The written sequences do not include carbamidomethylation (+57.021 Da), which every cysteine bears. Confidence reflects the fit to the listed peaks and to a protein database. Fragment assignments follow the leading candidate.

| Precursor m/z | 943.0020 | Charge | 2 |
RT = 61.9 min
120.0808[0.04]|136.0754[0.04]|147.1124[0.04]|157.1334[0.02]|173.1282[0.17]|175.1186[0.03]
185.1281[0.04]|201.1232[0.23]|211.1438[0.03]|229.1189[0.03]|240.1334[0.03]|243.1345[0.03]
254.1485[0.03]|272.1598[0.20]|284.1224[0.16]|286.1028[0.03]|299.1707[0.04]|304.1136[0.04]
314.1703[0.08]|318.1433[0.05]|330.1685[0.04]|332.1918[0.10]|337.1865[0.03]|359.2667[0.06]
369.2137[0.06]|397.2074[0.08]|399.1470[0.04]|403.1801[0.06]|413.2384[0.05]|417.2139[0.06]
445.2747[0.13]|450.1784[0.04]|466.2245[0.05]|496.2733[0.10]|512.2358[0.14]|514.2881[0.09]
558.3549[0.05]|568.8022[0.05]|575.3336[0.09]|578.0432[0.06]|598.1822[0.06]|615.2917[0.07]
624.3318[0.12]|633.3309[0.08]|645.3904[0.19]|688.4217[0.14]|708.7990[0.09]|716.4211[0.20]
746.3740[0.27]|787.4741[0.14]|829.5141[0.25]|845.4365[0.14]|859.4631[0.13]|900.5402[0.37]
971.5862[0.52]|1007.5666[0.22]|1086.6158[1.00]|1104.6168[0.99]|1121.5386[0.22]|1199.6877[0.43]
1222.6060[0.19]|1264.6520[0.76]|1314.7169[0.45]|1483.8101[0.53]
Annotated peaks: y(1) = 147.1124 | int. AL-CO = 157.1334 | a(2) = 173.1282 | int. AL = 185.1281 | b(2) = 201.1232 | int. DI = 229.1189 | int. LAS-H2O = 254.1485 | int. LAS = 272.1598 | int. DPA = 284.1224 | int. TSD-H2O = 286.1028 | int. LGGA = 299.1707 | int. TSD = 304.1136 | y(4) = 332.1918 | int. PADI = 397.2074 | int. DPAD = 399.1470 | b(4) = 403.1801 | y(5) = 445.2747 | int. PADID = 512.2358 | y(6) = 558.3549 | y(7) = 645.3904 | y(8) = 716.4211 | y(9) = 829.5141 | y(10) = 900.5402 | y(11) = 971.5862 | y(12) = 1086.6158 | y(13) = 1199.6877 | b(13)-H2O = 1222.6060 | y(14) = 1314.7169
Top hit: VTSDPADIDAALASILGGAK
Certainty: near certain, 99%
Theoretical neutral mass: 1883.9840 Da
Mass error: +2.9 ppm
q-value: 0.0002
Measured neutral mass: 1883.989 Da
Residues the ladder does not order: V1-T2, S3-D4, P5-A6, G17-A19

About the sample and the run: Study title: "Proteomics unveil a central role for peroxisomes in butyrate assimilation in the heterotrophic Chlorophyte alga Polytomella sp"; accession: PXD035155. Organism: Polytomella sp. SAG 198.80. Conditions of this sample: strain: SAG 198.80; material: cells; medium: HBP medium with butyrate (1 gC/L); time: exponential growth phase. Enzyme: trypsin. Which instrument? Q Exactive HF.